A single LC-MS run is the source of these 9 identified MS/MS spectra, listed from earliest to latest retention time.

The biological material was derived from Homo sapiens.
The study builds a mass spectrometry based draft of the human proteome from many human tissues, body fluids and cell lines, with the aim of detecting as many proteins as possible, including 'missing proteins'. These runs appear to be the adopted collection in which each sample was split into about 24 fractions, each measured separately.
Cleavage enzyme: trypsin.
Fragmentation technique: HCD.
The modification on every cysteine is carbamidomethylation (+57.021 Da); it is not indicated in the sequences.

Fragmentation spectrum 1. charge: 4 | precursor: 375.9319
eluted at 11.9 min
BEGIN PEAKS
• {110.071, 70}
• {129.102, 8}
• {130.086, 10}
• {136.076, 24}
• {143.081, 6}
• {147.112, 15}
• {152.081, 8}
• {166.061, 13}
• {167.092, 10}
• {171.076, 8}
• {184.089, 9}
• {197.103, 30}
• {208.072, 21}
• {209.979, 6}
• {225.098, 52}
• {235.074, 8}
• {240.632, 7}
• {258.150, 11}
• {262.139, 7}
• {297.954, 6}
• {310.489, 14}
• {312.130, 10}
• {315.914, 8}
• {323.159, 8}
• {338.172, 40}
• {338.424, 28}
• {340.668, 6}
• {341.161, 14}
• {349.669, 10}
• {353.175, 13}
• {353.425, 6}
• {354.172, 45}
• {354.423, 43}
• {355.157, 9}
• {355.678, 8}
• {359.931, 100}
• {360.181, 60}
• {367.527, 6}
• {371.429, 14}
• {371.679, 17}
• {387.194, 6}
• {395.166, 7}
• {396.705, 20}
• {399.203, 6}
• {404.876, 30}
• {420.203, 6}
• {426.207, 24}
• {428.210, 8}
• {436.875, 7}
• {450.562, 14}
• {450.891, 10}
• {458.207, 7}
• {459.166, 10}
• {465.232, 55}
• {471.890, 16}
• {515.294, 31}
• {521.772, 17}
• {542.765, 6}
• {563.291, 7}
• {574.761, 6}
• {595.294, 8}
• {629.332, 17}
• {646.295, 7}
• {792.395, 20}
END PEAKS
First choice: SHSM(ox)IHYNPRDK
P(correct): 0.99
Error: +3.0 ppm
Cleavages seen: 10 of 11
Measured neutral mass: 1499.698 Da
Explained peaks:
- immonium H, 110.071
- y1-H2O, 129.102
- y1-NH3, 130.086
- immonium Y, 136.076
- y1, 147.112
- a2, 197.103
- b2, 225.098
- int. SM(ox), 235.074
- y4^2, 258.150
- y2, 262.139
- y7^3, 310.489
- b3, 312.130
- y11^4, 354.172
- y11^4 isotope, 354.423
- b6^2, 355.157
- p-CH4SO^4, 359.931
- p-CH4SO^4 isotope, 360.181
- p-H2O^4, 371.429
- p-NH3^4, 371.679
- b4-CH4SO, 395.166
- y6^2, 396.705
- y10^3, 426.207
- b4, 459.166
- y7^2, 465.232
- y11^3, 471.890
- y4, 515.294
- y8^2, 521.772
- y9-CH4SO^2, 563.291
- y9^2, 595.294
- y5, 629.332
- y6, 792.395

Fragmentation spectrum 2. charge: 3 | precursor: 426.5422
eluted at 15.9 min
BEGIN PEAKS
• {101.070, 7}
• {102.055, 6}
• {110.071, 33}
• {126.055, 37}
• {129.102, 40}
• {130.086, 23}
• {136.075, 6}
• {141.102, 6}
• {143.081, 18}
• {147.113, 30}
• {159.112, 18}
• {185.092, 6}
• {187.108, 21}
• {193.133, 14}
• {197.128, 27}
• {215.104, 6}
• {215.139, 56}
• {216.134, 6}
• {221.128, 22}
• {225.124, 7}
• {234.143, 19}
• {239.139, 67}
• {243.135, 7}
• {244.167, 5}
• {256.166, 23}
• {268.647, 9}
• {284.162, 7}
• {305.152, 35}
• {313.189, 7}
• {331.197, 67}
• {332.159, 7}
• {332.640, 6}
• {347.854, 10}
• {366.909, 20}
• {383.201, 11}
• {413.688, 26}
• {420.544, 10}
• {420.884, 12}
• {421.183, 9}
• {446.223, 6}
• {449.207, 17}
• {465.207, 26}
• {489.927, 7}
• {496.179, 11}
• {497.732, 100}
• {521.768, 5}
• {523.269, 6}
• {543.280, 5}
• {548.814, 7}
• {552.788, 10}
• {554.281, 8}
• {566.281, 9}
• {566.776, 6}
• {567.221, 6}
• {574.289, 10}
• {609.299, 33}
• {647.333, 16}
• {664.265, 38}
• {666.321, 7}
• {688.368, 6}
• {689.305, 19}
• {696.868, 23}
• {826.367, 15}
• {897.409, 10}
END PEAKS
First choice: (ac)-QLPAHDQDPSK
P(correct): 0.99
Error: -0.0 ppm
Cleavages seen: 10 of 10
Measured neutral mass: 1276.605 Da
Explained peaks:
- immonium Q, 101.070
- immonium H, 110.071
- y1-H2O, 129.102
- y1-NH3, 130.086
- a1, 143.081
- y1, 147.113
- int. PS, 185.092
- y4-NH3^2, 215.104
- y2-H2O, 216.134
- y2, 234.143
- a2, 256.166
- b2, 284.162
- y3-H2O, 313.189
- y3, 331.197
- y9^3, 332.159
- y7^2, 413.688
- int. PAHD, 421.183
- y4, 446.223
- y8^2, 449.207
- b8-H2O^2, 465.207
- int. HDQD, 496.179
- y9^2, 497.732
- y10^2, 554.281
- y5, 574.289
- int. PAHDQD, 664.265
- y6, 689.305
- y7, 826.367
- y8, 897.409

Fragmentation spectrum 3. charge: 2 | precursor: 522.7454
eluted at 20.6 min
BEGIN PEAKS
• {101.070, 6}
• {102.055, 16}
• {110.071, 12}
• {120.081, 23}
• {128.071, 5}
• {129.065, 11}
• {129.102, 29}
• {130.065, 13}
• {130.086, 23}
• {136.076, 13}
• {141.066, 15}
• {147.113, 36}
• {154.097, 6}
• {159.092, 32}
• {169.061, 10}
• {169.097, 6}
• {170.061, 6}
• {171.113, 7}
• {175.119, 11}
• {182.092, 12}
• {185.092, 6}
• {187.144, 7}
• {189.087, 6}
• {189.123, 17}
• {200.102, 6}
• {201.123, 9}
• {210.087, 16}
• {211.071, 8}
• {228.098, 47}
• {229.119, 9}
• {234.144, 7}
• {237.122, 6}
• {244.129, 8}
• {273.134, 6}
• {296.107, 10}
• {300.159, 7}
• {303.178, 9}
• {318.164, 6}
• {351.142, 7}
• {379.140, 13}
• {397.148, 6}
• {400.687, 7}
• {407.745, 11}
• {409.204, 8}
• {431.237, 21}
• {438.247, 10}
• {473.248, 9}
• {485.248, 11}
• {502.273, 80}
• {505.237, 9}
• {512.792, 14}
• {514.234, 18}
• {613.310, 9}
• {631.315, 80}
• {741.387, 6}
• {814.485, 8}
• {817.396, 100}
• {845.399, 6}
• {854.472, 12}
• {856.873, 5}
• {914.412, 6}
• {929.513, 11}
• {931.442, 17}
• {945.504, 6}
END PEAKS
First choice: (ac)-ANWEAQQR
P(correct): 0.99
Error: -2.1 ppm
Cleavages seen: 7 of 7
Measured neutral mass: 1043.476 Da
Explained peaks:
- immonium Q, 101.070
- immonium E, 102.055
- immonium W, 159.092
- y1, 175.119
- a2, 200.102
- b2-H2O, 210.087
- b2-NH3, 211.071
- b2, 228.098
- y2, 303.178
- b3-NH3, 397.148
- y6-NH3^2, 400.687
- y6^2, 409.204
- y3, 431.237
- y4-NH3, 485.248
- y4, 502.273
- p-NH3^2, 514.234
- y5-H2O, 613.310
- y5, 631.315
- y6, 817.396
- y7-NH3, 914.412
- y7, 931.442

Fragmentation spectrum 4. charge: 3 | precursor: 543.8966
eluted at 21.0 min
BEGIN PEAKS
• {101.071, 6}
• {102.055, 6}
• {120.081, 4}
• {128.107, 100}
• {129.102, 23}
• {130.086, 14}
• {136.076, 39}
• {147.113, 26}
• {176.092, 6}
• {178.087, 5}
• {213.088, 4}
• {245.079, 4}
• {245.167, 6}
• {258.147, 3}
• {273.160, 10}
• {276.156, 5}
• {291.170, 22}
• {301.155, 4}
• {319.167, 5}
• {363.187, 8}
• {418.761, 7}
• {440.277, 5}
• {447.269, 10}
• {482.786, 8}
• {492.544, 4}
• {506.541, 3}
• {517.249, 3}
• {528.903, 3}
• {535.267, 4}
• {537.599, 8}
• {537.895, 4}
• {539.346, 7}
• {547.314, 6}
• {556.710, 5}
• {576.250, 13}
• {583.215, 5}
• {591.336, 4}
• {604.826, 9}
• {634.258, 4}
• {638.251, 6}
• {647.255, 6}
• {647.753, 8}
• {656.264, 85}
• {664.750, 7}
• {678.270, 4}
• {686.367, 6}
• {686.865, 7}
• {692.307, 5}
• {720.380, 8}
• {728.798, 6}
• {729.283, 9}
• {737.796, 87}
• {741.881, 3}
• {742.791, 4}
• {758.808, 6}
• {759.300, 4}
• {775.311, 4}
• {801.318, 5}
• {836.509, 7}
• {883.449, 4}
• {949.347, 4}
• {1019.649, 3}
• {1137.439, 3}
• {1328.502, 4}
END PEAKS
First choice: (ac)-LYCGRHYCDSEK
P(correct): 0.99
Error: -2.0 ppm
Cleavages seen: 9 of 11
Measured neutral mass: 1628.668 Da
Explained peaks:
- immonium E, 102.055
- a1, 128.107
- y1-H2O, 129.102
- y1-NH3, 130.086
- immonium Y, 136.076
- y1, 147.113
- y2-H2O, 258.147
- y2, 276.156
- a2, 291.170
- b2-H2O, 301.155
- b2, 319.167
- y3, 363.187
- p-H2O^3, 537.895
- y9^2, 576.250
- b9^2, 634.258
- y5, 638.251
- y10-H2O^2, 647.255
- y10-NH3^2, 647.753
- y10^2, 656.264
- b5, 692.307
- y11-H2O^2, 728.798
- y11-NH3^2, 729.283
- y11^2, 737.796
- y6, 801.318

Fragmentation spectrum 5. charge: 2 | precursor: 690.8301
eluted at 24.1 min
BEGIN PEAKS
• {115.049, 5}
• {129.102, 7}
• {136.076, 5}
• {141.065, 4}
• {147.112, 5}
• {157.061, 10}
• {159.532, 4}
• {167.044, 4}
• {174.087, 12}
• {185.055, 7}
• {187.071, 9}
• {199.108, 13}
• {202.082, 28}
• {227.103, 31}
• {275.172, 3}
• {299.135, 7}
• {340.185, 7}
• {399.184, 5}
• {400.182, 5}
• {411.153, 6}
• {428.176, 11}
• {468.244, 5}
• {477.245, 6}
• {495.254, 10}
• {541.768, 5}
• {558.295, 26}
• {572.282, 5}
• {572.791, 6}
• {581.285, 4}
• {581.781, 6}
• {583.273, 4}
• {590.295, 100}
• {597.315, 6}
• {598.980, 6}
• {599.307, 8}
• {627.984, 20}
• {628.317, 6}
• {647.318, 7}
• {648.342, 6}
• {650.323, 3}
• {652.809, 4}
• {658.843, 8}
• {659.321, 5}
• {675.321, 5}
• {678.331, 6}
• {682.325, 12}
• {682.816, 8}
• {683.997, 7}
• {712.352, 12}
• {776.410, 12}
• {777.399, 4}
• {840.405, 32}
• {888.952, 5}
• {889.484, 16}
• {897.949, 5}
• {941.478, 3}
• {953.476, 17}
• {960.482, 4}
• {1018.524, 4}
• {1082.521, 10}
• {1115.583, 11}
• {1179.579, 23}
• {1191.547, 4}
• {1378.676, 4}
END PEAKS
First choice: SNPEIQDFM(ox)RK
P(correct): 0.99
Error: -3.4 ppm
Cleavages seen: 8 of 10
Measured neutral mass: 1379.646 Da
Explained peaks:
- y1-H2O, 129.102
- y1, 147.112
- a2, 174.087
- b2-NH3, 185.055
- int. PE-CO, 199.108
- b2, 202.082
- int. PE, 227.103
- b3, 299.135
- int. PEI, 340.185
- a4, 400.182
- b4-NH3, 411.153
- b4, 428.176
- y7-H2O^2, 468.244
- y7^2, 477.245
- y8^2, 541.768
- y9-CH4SO^2, 558.295
- y9-H2O^2, 581.285
- y9-NH3^2, 581.781
- int. PEIQD, 583.273
- y9^2, 590.295
- y4, 597.315
- y10^2, 647.318
- y5-CH4SO, 648.342
- p-NH3^2, 682.325
- y5, 712.352
- y6, 840.405
- y7-CH4SO, 889.484
- y7, 953.476
- y8-CH4SO, 1018.524
- y8, 1082.521
- y9-CH4SO, 1115.583
- y9, 1179.579

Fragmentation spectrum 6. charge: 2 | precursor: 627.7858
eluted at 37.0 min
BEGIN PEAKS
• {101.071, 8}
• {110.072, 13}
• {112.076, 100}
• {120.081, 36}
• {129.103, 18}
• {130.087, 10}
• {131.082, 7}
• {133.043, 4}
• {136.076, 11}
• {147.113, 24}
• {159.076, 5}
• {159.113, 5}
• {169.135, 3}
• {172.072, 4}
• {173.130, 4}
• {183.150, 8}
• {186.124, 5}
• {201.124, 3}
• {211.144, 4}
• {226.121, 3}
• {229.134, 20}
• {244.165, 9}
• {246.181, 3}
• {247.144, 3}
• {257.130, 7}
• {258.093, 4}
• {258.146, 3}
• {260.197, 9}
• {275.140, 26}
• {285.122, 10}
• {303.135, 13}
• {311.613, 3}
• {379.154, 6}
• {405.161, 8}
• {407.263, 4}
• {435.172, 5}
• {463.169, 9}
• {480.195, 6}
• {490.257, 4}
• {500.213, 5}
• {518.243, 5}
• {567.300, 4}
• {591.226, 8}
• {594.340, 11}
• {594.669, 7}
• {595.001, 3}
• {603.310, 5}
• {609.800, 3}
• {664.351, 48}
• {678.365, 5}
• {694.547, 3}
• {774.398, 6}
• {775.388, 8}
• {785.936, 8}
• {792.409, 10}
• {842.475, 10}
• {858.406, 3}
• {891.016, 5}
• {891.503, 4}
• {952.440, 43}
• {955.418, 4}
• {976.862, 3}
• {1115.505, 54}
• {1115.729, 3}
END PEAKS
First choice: (ac)-PYCQPCFLK
P(correct): 0.99
Error: -0.2 ppm
Cleavages seen: 8 of 8
Measured neutral mass: 1253.557 Da
Explained peaks:
- immonium Q, 101.071
- a1, 112.076
- immonium F, 120.081
- y1-H2O, 129.103
- y1-NH3, 130.087
- immonium C(cam), 133.043
- immonium Y, 136.076
- y1, 147.113
- int. QP, 226.121
- int. PC, 258.093
- y2, 260.197
- a2, 275.140
- b2-H2O, 285.122
- b2, 303.135
- int. PCF, 405.161
- y3, 407.263
- a3, 435.172
- b3, 463.169
- int. PCFL, 518.243
- y4, 567.300
- b4, 591.226
- y5, 664.351
- y6-NH3, 775.388
- y6, 792.409
- y7, 952.440
- y8, 1115.505

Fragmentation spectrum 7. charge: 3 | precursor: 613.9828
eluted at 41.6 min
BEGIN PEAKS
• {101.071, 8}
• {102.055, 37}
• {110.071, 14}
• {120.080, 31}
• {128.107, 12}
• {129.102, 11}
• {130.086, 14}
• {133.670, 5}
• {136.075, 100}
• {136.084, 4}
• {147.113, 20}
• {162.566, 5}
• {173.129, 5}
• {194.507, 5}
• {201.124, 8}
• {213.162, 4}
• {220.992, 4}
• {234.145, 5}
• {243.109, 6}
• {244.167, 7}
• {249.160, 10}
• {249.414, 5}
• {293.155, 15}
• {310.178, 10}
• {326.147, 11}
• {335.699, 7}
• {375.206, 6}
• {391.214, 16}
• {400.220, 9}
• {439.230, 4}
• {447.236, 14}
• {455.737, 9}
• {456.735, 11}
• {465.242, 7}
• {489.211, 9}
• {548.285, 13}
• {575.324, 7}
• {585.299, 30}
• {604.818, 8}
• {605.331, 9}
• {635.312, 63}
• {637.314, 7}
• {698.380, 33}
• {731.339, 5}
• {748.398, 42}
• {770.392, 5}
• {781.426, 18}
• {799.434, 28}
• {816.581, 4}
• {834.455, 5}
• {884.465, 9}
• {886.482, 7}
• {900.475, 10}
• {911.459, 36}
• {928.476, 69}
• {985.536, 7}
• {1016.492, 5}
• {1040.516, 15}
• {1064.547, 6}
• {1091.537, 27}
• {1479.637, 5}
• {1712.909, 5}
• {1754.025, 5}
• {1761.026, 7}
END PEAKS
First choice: (carb)-LSRADLTEYLSTHYK
P(correct): 0.99
Error: +5.6 ppm
Cleavages seen: 8 of 14
Measured neutral mass: 1838.927 Da
Explained peaks:
- immonium E, 102.055
- immonium H, 110.071
- a1, 129.102
- y1-NH3, 130.086
- immonium Y, 136.075
- y1, 147.113
- y2-NH3, 293.155
- y2, 310.178
- int. STH, 326.147
- int. LSTH, 439.230
- y3, 447.236
- b8^2, 465.242
- int. STHY, 489.211
- y4, 548.285
- y5, 635.312
- y6, 748.398
- y7, 911.459
- y8, 1040.516

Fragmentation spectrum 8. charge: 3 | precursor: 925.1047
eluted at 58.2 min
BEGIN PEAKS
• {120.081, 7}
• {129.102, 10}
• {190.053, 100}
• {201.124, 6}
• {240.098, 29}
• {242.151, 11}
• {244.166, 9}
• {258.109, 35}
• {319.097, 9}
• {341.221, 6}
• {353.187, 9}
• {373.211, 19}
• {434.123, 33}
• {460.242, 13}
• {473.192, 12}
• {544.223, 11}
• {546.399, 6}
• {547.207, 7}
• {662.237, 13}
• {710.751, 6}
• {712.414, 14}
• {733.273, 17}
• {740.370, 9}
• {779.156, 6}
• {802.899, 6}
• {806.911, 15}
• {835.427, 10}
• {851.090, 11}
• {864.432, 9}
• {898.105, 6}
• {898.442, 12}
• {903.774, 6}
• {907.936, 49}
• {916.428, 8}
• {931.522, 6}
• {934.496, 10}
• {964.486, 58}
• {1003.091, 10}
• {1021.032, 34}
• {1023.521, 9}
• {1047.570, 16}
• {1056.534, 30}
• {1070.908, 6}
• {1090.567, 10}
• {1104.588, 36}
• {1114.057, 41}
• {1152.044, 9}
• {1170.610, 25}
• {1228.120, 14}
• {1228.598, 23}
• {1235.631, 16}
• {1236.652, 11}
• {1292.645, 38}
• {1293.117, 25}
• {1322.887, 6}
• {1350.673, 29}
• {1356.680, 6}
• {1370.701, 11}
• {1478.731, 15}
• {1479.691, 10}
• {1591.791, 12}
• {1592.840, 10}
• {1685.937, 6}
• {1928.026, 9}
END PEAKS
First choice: (ac)-M(ox)EDLDALLSDLETTTSHMPRSGAPK
P(correct): 0.99
Error: -0.8 ppm
Cleavages seen: 13 of 24
Measured neutral mass: 2772.292 Da
Explained peaks:
- y1-H2O, 129.102
- b1, 190.053
- int. LS, 201.124
- y2, 244.166
- b2, 319.097
- b3, 434.123
- int. EDLD, 473.192
- b4, 547.207
- b5, 662.237
- y7, 712.414
- b6, 733.273
- y15^2, 806.911
- y16^2, 864.432
- p-CH4SO^3, 903.774
- y17^2, 907.936
- y18^2, 964.486
- y19^2, 1021.032
- y20^2, 1056.534
- y21^2, 1114.057
- y22^2, 1170.610
- y23^2, 1228.120
- y24^2, 1292.645
- y13, 1370.701

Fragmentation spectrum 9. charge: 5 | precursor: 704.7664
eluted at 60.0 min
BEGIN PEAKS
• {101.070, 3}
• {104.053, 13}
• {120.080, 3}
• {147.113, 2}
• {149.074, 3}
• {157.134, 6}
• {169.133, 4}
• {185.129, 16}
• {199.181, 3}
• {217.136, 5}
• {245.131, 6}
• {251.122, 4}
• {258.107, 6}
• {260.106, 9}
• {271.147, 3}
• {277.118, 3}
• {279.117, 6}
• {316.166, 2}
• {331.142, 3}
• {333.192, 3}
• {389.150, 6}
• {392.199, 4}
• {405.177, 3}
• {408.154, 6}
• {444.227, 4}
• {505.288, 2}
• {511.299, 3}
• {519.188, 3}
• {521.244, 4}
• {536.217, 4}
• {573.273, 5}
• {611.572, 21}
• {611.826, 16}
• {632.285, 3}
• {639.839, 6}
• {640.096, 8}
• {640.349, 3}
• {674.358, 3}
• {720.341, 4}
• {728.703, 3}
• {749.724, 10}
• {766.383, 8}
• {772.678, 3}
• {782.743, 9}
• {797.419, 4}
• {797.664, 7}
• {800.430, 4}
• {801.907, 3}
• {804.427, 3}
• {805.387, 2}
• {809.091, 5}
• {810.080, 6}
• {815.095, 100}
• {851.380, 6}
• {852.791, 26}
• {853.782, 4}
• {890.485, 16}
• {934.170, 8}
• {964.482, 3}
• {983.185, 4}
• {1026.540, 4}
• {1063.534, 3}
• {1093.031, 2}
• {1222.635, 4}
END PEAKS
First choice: LAMQEFMILPVGAANFREAMRIGAEVYHNLK
P(correct): 0.90
Error: -0.9 ppm
Cleavages seen: 13 of 30
Measured neutral mass: 3518.796 Da
Explained peaks:
- immonium Q, 101.070
- immonium M, 104.053
- immonium F, 120.080
- y1, 147.113
- a2, 157.134
- b2, 185.129
- int. MI-CO, 217.136
- int. MI, 245.131
- int. FM-CO, 251.122
- int. QE, 258.107
- int. MQ, 260.106
- int. EF, 277.118
- int. FM, 279.117
- b3, 316.166
- int. AMQ, 331.142
- int. MQE, 389.150
- int. FMI, 392.199
- int. QEF, 405.177
- b4, 444.227
- int. FMIL, 505.288
- y4, 511.299
- int. EFMI, 521.244
- int. MQEF, 536.217
- b5, 573.273
- y5, 674.358
- b6, 720.341
- y20^3, 749.724
- y21^3, 782.743
- y22^3, 815.095
- b7, 851.380
- y23^3, 852.791
- y24^3, 890.485
- y25^3, 934.170
- y26^3, 983.185